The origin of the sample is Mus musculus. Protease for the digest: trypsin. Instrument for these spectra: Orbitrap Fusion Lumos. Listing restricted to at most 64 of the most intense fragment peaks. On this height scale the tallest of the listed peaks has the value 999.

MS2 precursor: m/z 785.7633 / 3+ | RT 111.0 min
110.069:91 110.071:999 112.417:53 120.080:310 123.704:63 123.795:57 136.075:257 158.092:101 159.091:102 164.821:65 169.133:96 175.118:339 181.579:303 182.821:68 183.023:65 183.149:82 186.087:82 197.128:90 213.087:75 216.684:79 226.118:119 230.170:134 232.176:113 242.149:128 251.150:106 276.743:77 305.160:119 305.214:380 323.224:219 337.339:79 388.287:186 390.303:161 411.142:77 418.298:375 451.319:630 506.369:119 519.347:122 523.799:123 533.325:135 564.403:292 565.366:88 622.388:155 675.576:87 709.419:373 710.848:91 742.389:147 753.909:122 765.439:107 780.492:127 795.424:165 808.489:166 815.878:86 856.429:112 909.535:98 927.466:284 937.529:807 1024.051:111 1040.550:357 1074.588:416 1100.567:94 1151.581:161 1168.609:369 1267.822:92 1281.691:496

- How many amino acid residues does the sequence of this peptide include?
  18 amino acid residues.

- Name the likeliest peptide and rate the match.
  {"(tmtpro)-LFGSVEHLQLANSYGLFR": "confident, 99%"}

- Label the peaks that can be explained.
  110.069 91 ?
110.071 999 imm H
112.417 53 ?
120.080 310 imm F
123.704 63 ?
123.795 57 ?
136.075 257 imm Y
158.092 101 y1-17
159.091 102 ?
164.821 65 ?
169.133 96 ?
175.118 339 y1
181.579 303 ?
182.821 68 ?
183.023 65 ?
183.149 82 ?
186.087 82 int(AN)
197.128 90 ?
213.087 75 ?
216.684 79 ?
226.118 119 ?
230.170 134 ?
232.176 113 ?
242.149 128 int(LQ)
251.150 106 int(HL)
276.743 77 ?
305.160 119 y2-17
305.214 380 tag ion
323.224 219 ?
337.339 79 ?
388.287 186 ?
390.303 161 a1
411.142 77 ?
418.298 375 b1
451.319 630 ?
506.369 119 ?
519.347 122 ?
523.799 123 ?
533.325 135 ?
564.403 292 ?
565.366 88 b2
622.388 155 b3
675.576 87 ?
709.419 373 b4
710.848 91 ?
742.389 147 y6
753.909 122 ?
765.439 107 ?
780.492 127 a5
795.424 165 ?
808.489 166 b5
815.878 86 ?
856.429 112 y7
909.535 98 a6
927.466 284 y8
937.529 807 b6
1024.051 111 ?
1040.550 357 y9
1074.588 416 b7
1100.567 94 ?
1151.581 161 y10-17
1168.609 369 y10
1267.822 92 ?
1281.691 496 y11

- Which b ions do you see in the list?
  b1, b2, b3, b4, b5, b6 and b7.

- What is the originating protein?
  Lipase maturation factor 2 (Lmf2, Q8C3X8), residues 438 to 455.